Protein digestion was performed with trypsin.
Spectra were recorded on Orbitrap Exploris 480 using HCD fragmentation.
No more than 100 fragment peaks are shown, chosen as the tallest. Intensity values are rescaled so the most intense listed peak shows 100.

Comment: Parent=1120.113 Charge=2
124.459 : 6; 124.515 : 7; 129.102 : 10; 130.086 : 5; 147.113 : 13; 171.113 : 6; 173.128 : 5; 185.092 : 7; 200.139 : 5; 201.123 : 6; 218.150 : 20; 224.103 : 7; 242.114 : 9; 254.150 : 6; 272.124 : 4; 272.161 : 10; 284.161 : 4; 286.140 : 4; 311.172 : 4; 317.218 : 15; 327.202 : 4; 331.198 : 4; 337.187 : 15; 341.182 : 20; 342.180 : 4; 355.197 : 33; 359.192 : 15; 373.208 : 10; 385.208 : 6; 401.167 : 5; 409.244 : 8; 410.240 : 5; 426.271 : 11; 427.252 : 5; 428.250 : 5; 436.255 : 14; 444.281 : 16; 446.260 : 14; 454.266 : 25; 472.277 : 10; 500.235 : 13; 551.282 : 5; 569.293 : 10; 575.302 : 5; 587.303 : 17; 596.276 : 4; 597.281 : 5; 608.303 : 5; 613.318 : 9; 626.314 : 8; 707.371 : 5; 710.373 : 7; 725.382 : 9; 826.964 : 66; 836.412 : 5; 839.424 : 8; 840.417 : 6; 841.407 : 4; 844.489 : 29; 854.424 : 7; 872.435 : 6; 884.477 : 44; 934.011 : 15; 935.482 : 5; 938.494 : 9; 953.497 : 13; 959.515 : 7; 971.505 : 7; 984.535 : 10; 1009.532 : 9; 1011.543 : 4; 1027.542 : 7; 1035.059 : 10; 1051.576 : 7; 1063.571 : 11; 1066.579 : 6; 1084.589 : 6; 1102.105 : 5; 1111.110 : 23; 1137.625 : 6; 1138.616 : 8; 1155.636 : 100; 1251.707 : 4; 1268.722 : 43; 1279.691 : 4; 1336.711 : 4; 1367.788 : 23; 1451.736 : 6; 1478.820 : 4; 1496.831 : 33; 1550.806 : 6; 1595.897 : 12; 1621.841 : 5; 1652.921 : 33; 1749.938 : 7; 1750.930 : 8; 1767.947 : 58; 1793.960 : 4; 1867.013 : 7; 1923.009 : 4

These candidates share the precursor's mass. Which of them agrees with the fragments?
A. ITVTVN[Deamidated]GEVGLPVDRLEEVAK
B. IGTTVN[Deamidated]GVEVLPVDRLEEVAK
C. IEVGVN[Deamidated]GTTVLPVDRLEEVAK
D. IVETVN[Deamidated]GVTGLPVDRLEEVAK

B. Matched ions (b and y): 15 for A, 32 for B, 18 for C and 15 for D.

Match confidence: almost certain
Marked peaks: 129.102 -> y1-18, 130.086 -> y1-17, 147.113 -> y1, 171.113 -> b2, 200.139 -> y2-18, 201.123 -> y2-17, 218.150 -> y2, 254.150 -> b3-18, 272.124 -> int. VN[Deamidated]G, 272.161 -> b3, 286.140 -> int. GVE, 317.218 -> y3, 355.197 -> b4-18, 359.192 -> int. GTTV, 373.208 -> b4, 385.208 -> int. GVEV, 401.167 -> int. N[Deamidated]GVE, 428.250 -> y4-18, 444.281 -> a5, 446.260 -> y4, 454.266 -> b5-18, 472.277 -> b5, 569.293 -> b6-18, 575.302 -> y5, 587.303 -> b6, 626.314 -> b7-18, 725.382 -> b8-18, 826.964 -> y15^2, 844.489 -> y7, 854.424 -> b9-18, 872.435 -> b9, 884.477 -> y16^2, 934.011 -> y17^2, 953.497 -> b10-18, 959.515 -> y8, 971.505 -> b10, 984.535 -> y18^2, 1011.543 -> b19^2, 1035.059 -> y19^2, 1063.571 -> y20^2, 1066.579 -> b11-18, 1084.589 -> b11, 1111.110 -> precursor-18^2, 1137.625 -> y10-18, 1138.616 -> y10-17, 1155.636 -> y10, 1268.722 -> y11, 1367.788 -> y12, 1478.820 -> y13-18, 1496.831 -> y13, 1595.897 -> y14, 1652.921 -> y15, 1749.938 -> y16-18, 1750.930 -> y16-17, 1767.947 -> y16, 1793.960 -> b17, 1867.013 -> y17, 1923.009 -> b18